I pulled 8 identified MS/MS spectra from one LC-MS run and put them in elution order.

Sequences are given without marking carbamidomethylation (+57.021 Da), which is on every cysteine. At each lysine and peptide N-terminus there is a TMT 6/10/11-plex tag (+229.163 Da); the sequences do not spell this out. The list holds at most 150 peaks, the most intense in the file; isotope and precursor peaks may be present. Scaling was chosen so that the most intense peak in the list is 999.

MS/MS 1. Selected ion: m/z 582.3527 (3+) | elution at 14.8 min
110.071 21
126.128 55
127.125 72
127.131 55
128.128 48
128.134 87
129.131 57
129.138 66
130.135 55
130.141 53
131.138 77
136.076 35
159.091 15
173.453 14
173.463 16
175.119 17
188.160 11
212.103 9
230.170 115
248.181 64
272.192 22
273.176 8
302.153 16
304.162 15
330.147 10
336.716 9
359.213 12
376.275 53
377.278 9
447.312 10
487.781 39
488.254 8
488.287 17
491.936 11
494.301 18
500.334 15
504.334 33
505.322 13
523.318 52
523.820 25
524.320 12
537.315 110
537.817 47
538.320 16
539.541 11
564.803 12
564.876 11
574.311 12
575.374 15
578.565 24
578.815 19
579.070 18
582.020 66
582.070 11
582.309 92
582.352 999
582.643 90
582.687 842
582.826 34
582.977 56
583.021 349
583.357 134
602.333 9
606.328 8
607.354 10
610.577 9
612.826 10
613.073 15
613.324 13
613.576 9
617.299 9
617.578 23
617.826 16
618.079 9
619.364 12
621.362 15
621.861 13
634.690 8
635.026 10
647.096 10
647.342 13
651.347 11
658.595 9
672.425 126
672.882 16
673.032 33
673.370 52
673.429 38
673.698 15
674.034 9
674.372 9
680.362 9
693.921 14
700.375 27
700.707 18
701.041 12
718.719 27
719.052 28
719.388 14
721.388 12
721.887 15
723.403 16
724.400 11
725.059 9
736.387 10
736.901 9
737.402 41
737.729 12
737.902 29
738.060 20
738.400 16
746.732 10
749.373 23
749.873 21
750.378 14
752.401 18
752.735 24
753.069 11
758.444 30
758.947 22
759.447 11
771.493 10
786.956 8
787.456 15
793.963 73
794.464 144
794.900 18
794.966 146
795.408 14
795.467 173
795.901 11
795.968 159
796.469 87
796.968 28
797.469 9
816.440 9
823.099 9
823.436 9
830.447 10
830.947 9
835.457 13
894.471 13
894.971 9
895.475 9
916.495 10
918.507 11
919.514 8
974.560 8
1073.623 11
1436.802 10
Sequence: EEEKVPAGAK, very high
Mods: only the fixed ones
Calculated monoisotopic mass: 1744.0339 Da
Mass error: +1.3 ppm
Identified fragments: 126.128 is reporter ion; 127.125 is reporter ion; 127.131 is reporter ion; 128.128 is reporter ion; 128.134 is reporter ion; 129.131 is reporter ion; 129.138 is reporter ion; 130.135 is reporter ion; 130.141 is reporter ion; 131.138 is reporter ion; 230.170 is intact tag; 336.716 is y5 2+; 359.213 is b1; 376.275 is y1; 377.278 is y1 isotope; 447.312 is y2; 487.781 is b4 2+; 488.254 is b2; 488.287 is b4 2+ isotope; 504.334 is y3; 537.315 is b5 2+; 537.817 is b5 2+ isotope; 538.320 is b5 2+ 2nd isotope; 564.876 is y7 2+; 575.374 is y4; 582.352 is prec 3+; 582.687 is prec 3+ isotope; 583.021 is prec 3+ 2nd isotope; 583.357 is prec 3+ 3rd isotope; 617.299 is b3; 621.362 is b7 2+; 621.861 is b7 2+ isotope; 672.425 is y5; 693.921 is y9 2+; 771.493 is y6; 974.560 is b4; 1073.623 is b5

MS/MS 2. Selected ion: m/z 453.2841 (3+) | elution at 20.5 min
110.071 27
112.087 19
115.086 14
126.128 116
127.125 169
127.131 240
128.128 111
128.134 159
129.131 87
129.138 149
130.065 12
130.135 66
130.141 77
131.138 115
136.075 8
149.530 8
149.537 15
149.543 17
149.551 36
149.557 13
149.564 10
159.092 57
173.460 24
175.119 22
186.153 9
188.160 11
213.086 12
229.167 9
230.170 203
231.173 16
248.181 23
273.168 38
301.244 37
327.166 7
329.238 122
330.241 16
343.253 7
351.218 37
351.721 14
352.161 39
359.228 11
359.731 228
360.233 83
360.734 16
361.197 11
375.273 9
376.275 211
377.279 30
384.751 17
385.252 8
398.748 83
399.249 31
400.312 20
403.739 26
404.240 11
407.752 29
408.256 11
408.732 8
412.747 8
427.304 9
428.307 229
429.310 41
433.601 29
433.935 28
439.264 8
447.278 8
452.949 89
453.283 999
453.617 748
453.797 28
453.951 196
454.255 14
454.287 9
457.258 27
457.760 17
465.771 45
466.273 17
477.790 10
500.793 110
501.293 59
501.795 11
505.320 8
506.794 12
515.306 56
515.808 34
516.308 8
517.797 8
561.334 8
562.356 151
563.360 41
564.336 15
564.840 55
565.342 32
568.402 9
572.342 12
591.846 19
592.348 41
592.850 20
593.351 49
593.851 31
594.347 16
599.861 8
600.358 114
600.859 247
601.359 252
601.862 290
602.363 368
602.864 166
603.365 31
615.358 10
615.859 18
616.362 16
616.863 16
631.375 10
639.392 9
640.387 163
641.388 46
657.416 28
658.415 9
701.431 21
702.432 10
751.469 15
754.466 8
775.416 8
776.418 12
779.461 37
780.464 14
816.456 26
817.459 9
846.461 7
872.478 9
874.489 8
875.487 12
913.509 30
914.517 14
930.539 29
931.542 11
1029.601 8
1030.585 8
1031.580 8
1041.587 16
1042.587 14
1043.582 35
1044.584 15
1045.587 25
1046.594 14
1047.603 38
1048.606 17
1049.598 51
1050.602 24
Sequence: VVPDRWK, very high
Mods: only the fixed ones
Calculated monoisotopic mass: 1356.8284 Da
Mass error: +1.6 ppm
Identified fragments: 112.087 is Imm-R-NH3; 126.128 is reporter ion; 127.125 is reporter ion; 127.131 is reporter ion; 128.128 is reporter ion; 128.134 is reporter ion; 129.131 is reporter ion; 129.138 is reporter ion; 130.135 is reporter ion; 130.141 is reporter ion; 131.138 is reporter ion; 159.092 is Imm-W; 230.170 is intact tag; 231.173 is intact tag isotope; 273.168 is y2-NH3 2+; 301.244 is a1; 329.238 is b1; 330.241 is b1 isotope; 351.218 is y3-NH3 2+; 351.721 is y3-NH3 2+ isotope; 359.731 is y3 2+; 360.233 is y3 2+ isotope; 360.734 is y3 2+ 2nd isotope; 376.275 is y1; 377.279 is y1 isotope; 398.748 is b5 2+; 399.249 is b5 2+ isotope; 400.312 is a2; 408.732 is y4-NH3 2+; 428.307 is b2; 429.310 is b2 isotope; 447.278 is prec-H2O 3+; 453.283 is prec 3+; 453.617 is prec 3+ isotope; 453.951 is prec 3+ 2nd isotope; 454.287 is prec 3+ 3rd isotope; 457.258 is y5-NH3 2+; 457.760 is y5-NH3 2+ isotope; 465.771 is y5 2+; 466.273 is y5 2+ isotope; 506.794 is y6-NH3 2+; 515.306 is y6 2+; 515.808 is y6 2+ isotope; 516.308 is y6 2+ 2nd isotope; 562.356 is y2; 563.360 is y2 isotope; 640.387 is b4; 641.388 is b4 isotope; 701.431 is y3-NH3; 702.432 is y3-NH3 isotope; 779.461 is b5-NH3; 780.464 is b5-NH3 isotope; 816.456 is y4-NH3; 817.459 is y4-NH3 isotope; 913.509 is y5-NH3; 914.517 is y5-NH3 isotope; 930.539 is y5; 931.542 is y5 isotope; 1029.601 is y6

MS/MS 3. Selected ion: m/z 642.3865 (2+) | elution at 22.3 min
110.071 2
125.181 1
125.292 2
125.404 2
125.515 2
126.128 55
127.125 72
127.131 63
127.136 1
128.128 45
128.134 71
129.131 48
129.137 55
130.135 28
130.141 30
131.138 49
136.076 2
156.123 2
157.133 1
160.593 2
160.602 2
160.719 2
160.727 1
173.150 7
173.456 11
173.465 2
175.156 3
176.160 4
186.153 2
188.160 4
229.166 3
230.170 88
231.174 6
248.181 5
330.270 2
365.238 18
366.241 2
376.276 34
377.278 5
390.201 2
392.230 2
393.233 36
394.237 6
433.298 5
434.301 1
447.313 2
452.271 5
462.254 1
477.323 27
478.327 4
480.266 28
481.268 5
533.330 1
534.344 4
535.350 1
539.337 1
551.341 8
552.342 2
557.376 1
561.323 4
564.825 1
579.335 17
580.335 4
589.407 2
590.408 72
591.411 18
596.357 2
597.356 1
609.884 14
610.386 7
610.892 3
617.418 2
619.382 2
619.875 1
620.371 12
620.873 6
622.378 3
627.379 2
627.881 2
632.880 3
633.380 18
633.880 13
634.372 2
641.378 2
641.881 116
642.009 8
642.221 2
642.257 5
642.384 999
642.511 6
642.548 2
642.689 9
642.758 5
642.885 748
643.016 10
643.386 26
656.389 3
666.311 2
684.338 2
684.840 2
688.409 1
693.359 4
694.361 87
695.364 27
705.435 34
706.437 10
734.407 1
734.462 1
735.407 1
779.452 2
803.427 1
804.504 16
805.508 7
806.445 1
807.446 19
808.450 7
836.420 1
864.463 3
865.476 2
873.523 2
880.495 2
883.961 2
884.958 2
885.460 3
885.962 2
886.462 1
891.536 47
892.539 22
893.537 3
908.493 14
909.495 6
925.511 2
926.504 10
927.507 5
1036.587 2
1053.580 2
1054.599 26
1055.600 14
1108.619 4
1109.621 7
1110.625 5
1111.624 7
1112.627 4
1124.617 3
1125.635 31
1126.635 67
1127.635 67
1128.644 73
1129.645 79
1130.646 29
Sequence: YSVDLTK, very high
Mods: only the fixed ones
Calculated monoisotopic mass: 1282.7538 Da
Mass error: +3.6 ppm
Identified fragments: 126.128 is reporter ion; 127.125 is reporter ion; 127.131 is reporter ion; 127.136 is reporter ion; 128.128 is reporter ion; 128.134 is reporter ion; 129.131 is reporter ion; 129.137 is reporter ion; 130.135 is reporter ion; 130.141 is reporter ion; 131.138 is reporter ion; 136.076 is Imm-Y; 230.170 is intact tag; 231.174 is intact tag isotope; 365.238 is a1; 366.241 is a1 isotope; 376.276 is y1; 377.278 is y1 isotope; 393.233 is b1; 394.237 is b1 isotope; 452.271 is a2; 462.254 is b2-H2O; 477.323 is y2; 478.327 is y2 isotope; 480.266 is b2; 481.268 is b2 isotope; 551.341 is a3; 552.342 is a3 isotope; 561.323 is b3-H2O; 579.335 is b3; 580.335 is b3 isotope; 590.408 is y3; 591.411 is y3 isotope; 633.380 is prec-H2O 2+; 633.880 is prec-H2O 2+ isotope; 642.384 is prec 2+; 688.409 is y4-NH3; 694.361 is b4; 695.364 is b4 isotope; 705.435 is y4; 706.437 is y4 isotope; 779.452 is a5; 804.504 is y5; 805.508 is y5 isotope; 807.446 is b5; 808.450 is b5 isotope; 873.523 is y6-H2O; 880.495 is a6; 891.536 is y6; 892.539 is y6 isotope; 893.537 is y6 2nd isotope; 908.493 is b6; 909.495 is b6 isotope

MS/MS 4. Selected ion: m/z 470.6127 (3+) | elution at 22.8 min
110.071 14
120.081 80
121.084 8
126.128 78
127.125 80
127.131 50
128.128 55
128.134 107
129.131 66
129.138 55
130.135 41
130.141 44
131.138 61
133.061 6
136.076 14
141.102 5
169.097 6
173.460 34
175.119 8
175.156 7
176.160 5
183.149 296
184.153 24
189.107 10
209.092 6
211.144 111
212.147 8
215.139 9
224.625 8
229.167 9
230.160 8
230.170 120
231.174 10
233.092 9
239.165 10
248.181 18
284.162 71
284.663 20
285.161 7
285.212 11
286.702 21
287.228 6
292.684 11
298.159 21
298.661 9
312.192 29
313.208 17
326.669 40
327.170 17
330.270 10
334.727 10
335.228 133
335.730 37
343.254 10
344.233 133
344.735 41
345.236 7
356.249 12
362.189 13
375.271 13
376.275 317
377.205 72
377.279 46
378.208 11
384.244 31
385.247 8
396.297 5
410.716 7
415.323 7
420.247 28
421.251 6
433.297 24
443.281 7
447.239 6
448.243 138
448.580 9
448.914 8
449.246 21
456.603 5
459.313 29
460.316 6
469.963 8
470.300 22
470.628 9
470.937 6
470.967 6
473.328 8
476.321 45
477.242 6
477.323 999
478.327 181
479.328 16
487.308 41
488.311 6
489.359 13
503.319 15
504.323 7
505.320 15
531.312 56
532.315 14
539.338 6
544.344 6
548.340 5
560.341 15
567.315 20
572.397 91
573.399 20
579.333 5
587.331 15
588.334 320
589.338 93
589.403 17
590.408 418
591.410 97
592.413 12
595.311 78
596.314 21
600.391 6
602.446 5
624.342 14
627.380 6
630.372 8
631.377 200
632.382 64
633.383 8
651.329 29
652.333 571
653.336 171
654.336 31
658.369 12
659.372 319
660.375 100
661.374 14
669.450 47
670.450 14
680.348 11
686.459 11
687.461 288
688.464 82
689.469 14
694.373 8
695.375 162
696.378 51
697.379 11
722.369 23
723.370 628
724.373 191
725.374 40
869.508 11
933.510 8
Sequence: M[Oxidation]AFGAPLTK, very high
Mods: oxidation on M1
Calculated monoisotopic mass: 1408.8154 Da
Mass error: +0.6 ppm
Identified fragments: 120.081 is Imm-F; 121.084 is Imm-F isotope; 126.128 is reporter ion; 127.125 is reporter ion; 127.131 is reporter ion; 128.128 is reporter ion; 128.134 is reporter ion; 129.131 is reporter ion; 129.138 is reporter ion; 130.135 is reporter ion; 130.141 is reporter ion; 131.138 is reporter ion; 141.102 is AP-CO internal; 169.097 is AP internal; 183.149 is PL-CO internal; 184.153 is PL-CO internal isotope; 211.144 is PL internal; 212.147 is PL internal isotope; 215.139 is LT internal; 230.160 is y2-H2O 2+; 230.170 is intact tag; 231.174 is intact tag isotope; 239.165 is y2 2+; 286.702 is y3-H2O 2+; 312.192 is PLT internal; 335.228 is y4-H2O 2+; 335.730 is y4-H2O 2+ isotope; 344.233 is y4 2+; 344.735 is y4 2+ isotope; 345.236 is y4 2+ 2nd isotope; 376.275 is y1; 377.205 is b1; 377.279 is y1 isotope; 378.208 is b1 isotope; 384.244 is b2-CH4SO; 385.247 is b2-CH4SO isotope; 420.247 is a2; 421.251 is a2 isotope; 448.243 is b2; 449.246 is b2 isotope; 459.313 is y2-H2O; 460.316 is y2-H2O isotope; 477.323 is y2; 478.327 is y2 isotope; 479.328 is y2 2nd isotope; 531.312 is b3-CH4SO; 532.315 is b3-CH4SO isotope; 567.315 is a3; 572.397 is y3-H2O; 573.399 is y3-H2O isotope; 588.334 is b4-CH4SO; 589.338 is b4-CH4SO isotope; 590.408 is y3; 591.410 is y3 isotope; 592.413 is y3 2nd isotope; 595.311 is b3; 596.314 is b3 isotope; 624.342 is a4; 652.333 is b4; 653.336 is b4 isotope; 654.336 is b4 2nd isotope; 659.372 is b5-CH4SO; 660.375 is b5-CH4SO isotope; 661.374 is b5-CH4SO 2nd isotope; 669.450 is y4-H2O; 670.450 is y4-H2O isotope; 687.461 is y4; 688.464 is y4 isotope; 689.469 is y4 2nd isotope; 695.375 is a5; 696.378 is a5 isotope; 697.379 is a5 2nd isotope; 723.370 is b5; 724.373 is b5 isotope; 725.374 is b5 2nd isotope; 869.508 is b7-CH4SO; 933.510 is b7

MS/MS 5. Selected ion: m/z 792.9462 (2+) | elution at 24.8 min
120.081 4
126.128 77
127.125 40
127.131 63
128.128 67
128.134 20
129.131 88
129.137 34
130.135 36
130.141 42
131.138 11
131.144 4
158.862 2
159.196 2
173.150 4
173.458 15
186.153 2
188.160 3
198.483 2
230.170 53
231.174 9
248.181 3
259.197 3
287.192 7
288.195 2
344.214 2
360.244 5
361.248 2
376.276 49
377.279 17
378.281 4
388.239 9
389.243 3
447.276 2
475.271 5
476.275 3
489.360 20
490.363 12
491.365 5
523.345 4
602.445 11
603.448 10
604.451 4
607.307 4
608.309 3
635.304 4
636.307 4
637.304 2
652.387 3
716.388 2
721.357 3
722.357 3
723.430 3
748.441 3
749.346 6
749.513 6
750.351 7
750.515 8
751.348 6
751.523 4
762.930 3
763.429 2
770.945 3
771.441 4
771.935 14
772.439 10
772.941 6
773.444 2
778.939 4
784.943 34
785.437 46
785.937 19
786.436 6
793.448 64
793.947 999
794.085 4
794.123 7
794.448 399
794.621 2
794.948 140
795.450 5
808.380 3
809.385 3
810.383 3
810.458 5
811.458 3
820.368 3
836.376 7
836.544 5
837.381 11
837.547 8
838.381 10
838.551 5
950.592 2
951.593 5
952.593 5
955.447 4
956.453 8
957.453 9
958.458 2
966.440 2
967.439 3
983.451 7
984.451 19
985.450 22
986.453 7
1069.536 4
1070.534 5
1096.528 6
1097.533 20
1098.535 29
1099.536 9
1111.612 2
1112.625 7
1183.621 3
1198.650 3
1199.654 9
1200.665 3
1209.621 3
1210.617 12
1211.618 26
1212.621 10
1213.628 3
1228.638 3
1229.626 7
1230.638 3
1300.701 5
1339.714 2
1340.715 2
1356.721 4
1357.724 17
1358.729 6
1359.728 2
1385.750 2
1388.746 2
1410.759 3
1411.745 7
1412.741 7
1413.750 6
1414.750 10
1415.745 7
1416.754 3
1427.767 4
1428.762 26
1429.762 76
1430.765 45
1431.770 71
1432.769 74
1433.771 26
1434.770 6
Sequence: GTSCNSFLLK, very high
Mods: only the fixed ones
Calculated monoisotopic mass: 1583.8747 Da
Mass error: +2.0 ppm
Identified fragments: 120.081 is Imm-F; 126.128 is reporter ion; 127.125 is reporter ion; 127.131 is reporter ion; 128.128 is reporter ion; 128.134 is reporter ion; 129.131 is reporter ion; 129.137 is reporter ion; 130.135 is reporter ion; 130.141 is reporter ion; 131.138 is reporter ion; 131.144 is reporter ion; 230.170 is intact tag; 231.174 is intact tag isotope; 259.197 is a1; 287.192 is b1; 288.195 is b1 isotope; 360.244 is a2; 361.248 is a2 isotope; 376.276 is y1; 377.279 is y1 isotope; 378.281 is y1 2nd isotope; 388.239 is b2; 389.243 is b2 isotope; 447.276 is a3; 475.271 is b3; 476.275 is b3 isotope; 489.360 is y2; 490.363 is y2 isotope; 491.365 is y2 2nd isotope; 602.445 is y3; 607.307 is a4; 608.309 is a4 isotope; 635.304 is b4; 749.346 is b5; 749.513 is y4; 808.380 is a6; 836.376 is b6; 836.544 is y5; 950.592 is y6; 955.447 is a7; 983.451 is b7; 1096.528 is b8; 1209.621 is b9

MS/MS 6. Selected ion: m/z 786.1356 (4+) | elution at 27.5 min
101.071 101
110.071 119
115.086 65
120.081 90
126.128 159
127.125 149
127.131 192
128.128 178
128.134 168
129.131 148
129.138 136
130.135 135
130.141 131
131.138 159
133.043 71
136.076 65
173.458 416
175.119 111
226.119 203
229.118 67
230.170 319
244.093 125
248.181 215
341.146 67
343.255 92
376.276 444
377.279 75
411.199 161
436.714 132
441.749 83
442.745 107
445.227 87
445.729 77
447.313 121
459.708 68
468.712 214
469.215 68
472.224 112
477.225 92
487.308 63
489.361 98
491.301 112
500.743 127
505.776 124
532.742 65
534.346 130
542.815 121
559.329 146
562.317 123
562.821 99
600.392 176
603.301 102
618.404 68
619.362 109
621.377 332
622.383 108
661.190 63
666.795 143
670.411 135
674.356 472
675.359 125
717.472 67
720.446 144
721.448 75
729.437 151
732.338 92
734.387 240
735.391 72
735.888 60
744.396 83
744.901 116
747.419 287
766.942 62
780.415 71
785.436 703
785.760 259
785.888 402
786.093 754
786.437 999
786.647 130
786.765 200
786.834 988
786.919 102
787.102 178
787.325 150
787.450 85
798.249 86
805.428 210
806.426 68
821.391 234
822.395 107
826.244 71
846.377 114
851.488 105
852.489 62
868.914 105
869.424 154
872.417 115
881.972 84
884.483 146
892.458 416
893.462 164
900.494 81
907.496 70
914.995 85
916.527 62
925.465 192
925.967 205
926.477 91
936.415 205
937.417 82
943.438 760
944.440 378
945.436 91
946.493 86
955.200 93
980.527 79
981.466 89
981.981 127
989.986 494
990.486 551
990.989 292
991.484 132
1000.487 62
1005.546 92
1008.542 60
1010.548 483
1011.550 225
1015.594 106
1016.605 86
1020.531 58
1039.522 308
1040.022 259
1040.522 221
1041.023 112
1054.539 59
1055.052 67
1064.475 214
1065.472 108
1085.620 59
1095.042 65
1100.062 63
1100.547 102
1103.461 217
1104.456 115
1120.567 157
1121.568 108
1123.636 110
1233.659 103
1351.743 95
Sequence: ITDDM[Oxidation]DQVELKEFCPNEQNWR, very high
Mods: oxidation on M5
Calculated monoisotopic mass: 3140.4949 Da
Mass error: +5.9 ppm
Identified fragments: 101.071 is Imm-Q; 120.081 is Imm-F; 126.128 is reporter ion; 127.125 is reporter ion; 127.131 is reporter ion; 128.128 is reporter ion; 128.134 is reporter ion; 129.131 is reporter ion; 129.138 is reporter ion; 130.135 is reporter ion; 130.141 is reporter ion; 131.138 is reporter ion; 133.043 is Imm-C(cam); 175.119 is y1; 230.170 is intact tag; 341.146 is PNE internal; 343.255 is b1; 472.224 is y7 2+; 559.329 is b3; 600.392 is ELK internal; 603.301 is y4; 674.356 is b4; 675.359 is b4 isotope; 729.437 is ELKE internal; 732.338 is y5; 821.391 is b5; 822.395 is b5 isotope; 846.377 is y6; 868.914 is y11 2+; 872.417 is b6-CH4SO; 881.972 is b11 2+; 925.465 is y12 2+; 925.967 is y12 2+ isotope; 936.415 is b6; 937.417 is b6 isotope; 943.438 is y7; 944.440 is y7 isotope; 945.436 is y7 2nd isotope; 946.493 is b12 2+; 981.466 is y13-NH3 2+; 989.986 is y13 2+; 990.486 is y13 2+ isotope; 990.989 is y13 2+ 2nd isotope; 991.484 is y13 2+ 3rd isotope; 1039.522 is y14 2+; 1040.022 is y14 2+ isotope; 1040.522 is y14 2+ 2nd isotope; 1041.023 is y14 2+ 3rd isotope; 1064.475 is b7; 1065.472 is b7 isotope; 1095.042 is y15-NH3 2+; 1103.461 is y8; 1104.456 is y8 isotope
Probably mixed in: LQAQDPQILDISADQDK/3 at m/z 786.10, with 376.276 is y1; 491.301 is y2; 619.362 is y3; 670.411 is b4; 734.387 is y4; 785.436 is b5; 805.428 is y5; 892.458 is y6; 1005.546 is y7; 1010.548 is b7; 1120.567 is y8; 1123.636 is b8; 1233.659 is y9; 1351.743 is b10

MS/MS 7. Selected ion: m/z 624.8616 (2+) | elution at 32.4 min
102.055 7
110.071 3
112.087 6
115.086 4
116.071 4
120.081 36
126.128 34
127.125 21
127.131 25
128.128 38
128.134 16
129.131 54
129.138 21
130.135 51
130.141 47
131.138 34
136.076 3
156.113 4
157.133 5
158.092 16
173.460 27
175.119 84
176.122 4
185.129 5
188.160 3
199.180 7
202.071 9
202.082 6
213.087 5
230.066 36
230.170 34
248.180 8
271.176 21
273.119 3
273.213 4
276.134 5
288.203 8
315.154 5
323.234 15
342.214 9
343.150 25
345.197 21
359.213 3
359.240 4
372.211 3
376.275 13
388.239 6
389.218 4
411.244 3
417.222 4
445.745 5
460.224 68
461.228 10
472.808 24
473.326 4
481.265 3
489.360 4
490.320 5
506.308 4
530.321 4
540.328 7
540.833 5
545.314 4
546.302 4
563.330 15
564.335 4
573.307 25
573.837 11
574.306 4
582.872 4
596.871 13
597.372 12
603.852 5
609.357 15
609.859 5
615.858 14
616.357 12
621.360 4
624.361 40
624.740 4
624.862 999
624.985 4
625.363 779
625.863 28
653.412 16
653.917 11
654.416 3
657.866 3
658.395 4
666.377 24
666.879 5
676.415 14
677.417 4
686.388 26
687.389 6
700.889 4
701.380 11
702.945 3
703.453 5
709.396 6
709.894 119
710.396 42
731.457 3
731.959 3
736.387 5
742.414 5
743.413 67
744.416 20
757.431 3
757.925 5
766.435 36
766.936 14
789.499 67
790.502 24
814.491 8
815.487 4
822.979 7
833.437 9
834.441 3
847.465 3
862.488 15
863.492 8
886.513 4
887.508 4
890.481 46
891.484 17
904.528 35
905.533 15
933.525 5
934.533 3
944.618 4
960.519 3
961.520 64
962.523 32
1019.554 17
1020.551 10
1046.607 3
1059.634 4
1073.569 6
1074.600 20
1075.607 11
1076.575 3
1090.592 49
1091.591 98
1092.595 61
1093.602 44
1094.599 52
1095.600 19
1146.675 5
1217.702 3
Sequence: DDLLGFALR, very high
Mods: only the fixed ones
Calculated monoisotopic mass: 1247.7077 Da
Mass error: +0.8 ppm
Identified fragments: 112.087 is Imm-R-NH3; 120.081 is Imm-F; 126.128 is reporter ion; 127.125 is reporter ion; 127.131 is reporter ion; 128.128 is reporter ion; 128.134 is reporter ion; 129.131 is reporter ion; 129.138 is reporter ion; 130.135 is reporter ion; 130.141 is reporter ion; 131.138 is reporter ion; 157.133 is AL-CO internal; 158.092 is y1-NH3; 175.119 is y1; 176.122 is y1 isotope; 185.129 is AL internal; 230.170 is intact tag; 271.176 is y2-NH3; 276.134 is GFA internal; 288.203 is y2; 342.214 is y3-NH3; 345.197 is b1; 359.240 is y3; 389.218 is LGFA internal; 460.224 is b2; 461.228 is b2 isotope; 506.308 is y4; 545.314 is a3; 546.302 is y5-NH3; 563.330 is y5; 564.335 is y5 isotope; 573.307 is b3; 574.306 is b3 isotope; 615.858 is prec-H2O 2+; 616.357 is prec-H2O 2+ isotope; 624.862 is prec 2+; 625.363 is prec 2+ isotope; 625.863 is prec 2+ 2nd isotope; 658.395 is a4; 676.415 is y6; 677.417 is y6 isotope; 686.388 is b4; 687.389 is b4 isotope; 743.413 is b5; 744.416 is b5 isotope; 789.499 is y7; 790.502 is y7 isotope; 862.488 is a6; 863.492 is a6 isotope; 886.513 is y8-H2O; 890.481 is b6; 891.484 is b6 isotope; 904.528 is y8; 905.533 is y8 isotope; 933.525 is a7; 934.533 is a7 isotope; 961.520 is b7; 962.523 is b7 isotope; 1046.607 is a8; 1074.600 is b8; 1075.607 is b8 isotope

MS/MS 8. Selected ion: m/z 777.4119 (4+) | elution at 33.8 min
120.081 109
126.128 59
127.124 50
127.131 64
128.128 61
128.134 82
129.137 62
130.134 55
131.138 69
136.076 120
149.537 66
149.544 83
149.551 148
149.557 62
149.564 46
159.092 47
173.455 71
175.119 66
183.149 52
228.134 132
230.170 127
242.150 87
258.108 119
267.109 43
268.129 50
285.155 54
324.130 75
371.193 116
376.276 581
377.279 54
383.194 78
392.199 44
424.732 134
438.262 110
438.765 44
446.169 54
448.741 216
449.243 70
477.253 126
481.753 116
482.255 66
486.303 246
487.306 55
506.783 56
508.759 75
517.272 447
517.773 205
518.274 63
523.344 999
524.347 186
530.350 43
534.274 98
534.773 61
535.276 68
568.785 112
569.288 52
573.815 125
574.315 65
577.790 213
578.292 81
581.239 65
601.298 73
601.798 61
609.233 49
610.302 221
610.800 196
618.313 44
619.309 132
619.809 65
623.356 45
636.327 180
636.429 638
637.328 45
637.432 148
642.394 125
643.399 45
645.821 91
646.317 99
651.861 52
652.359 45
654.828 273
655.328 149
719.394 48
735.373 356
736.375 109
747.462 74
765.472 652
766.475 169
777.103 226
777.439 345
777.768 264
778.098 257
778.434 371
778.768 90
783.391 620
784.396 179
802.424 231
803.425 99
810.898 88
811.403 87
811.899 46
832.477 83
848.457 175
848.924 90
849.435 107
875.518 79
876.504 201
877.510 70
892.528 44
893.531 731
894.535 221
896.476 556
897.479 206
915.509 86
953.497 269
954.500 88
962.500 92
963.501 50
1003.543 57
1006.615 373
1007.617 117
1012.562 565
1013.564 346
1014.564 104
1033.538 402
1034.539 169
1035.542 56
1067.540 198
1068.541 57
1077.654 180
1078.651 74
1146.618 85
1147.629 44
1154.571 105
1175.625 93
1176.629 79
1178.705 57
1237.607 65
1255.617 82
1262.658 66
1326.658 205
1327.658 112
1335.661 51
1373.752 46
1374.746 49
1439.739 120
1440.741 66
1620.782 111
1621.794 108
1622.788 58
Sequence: TTSSEINAIVGAIPSTCYPICGVPTIR, very high
Mods: only the fixed ones
Calculated monoisotopic mass: 3105.6041 Da
Mass error: +4.6 ppm
Identified fragments: 126.128 is reporter ion; 127.124 is reporter ion; 127.131 is reporter ion; 128.128 is reporter ion; 128.134 is reporter ion; 129.137 is reporter ion; 130.134 is reporter ion; 131.138 is reporter ion; 136.076 is Imm-Y; 175.119 is y1; 230.170 is intact tag; 486.303 is y4; 487.306 is y4 isotope; 506.783 is y9 2+; 642.394 is y6; 643.399 is y6 isotope; 735.373 is b5; 736.375 is b5 isotope; 802.424 is y7; 803.425 is y7 isotope; 810.898 is y14 2+; 811.403 is y14 2+ isotope; 811.899 is y14 2+ 2nd isotope; 848.457 is b6; 915.509 is y8; 962.500 is b7; 963.501 is b7 isotope; 1012.562 is y9; 1013.564 is y9 isotope; 1014.564 is y9 2nd isotope; 1033.538 is b8; 1034.539 is b8 isotope; 1035.542 is b8 2nd isotope; 1146.618 is b9; 1147.629 is b9 isotope; 1175.625 is y10; 1176.629 is y10 isotope; 1335.661 is y11; 1373.752 is b12; 1374.746 is b12 isotope; 1620.782 is y14; 1621.794 is y14 isotope; 1622.788 is y14 2nd isotope

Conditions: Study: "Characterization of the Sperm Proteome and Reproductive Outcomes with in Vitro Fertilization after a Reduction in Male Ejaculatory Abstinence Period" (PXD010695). Sampled organism(s): Homo sapiens. Sample conditions: material: sperm from semen; clinical group: normal. Proteins were subjected to digestion with trypsin. Measured on Orbitrap Fusion (HCD).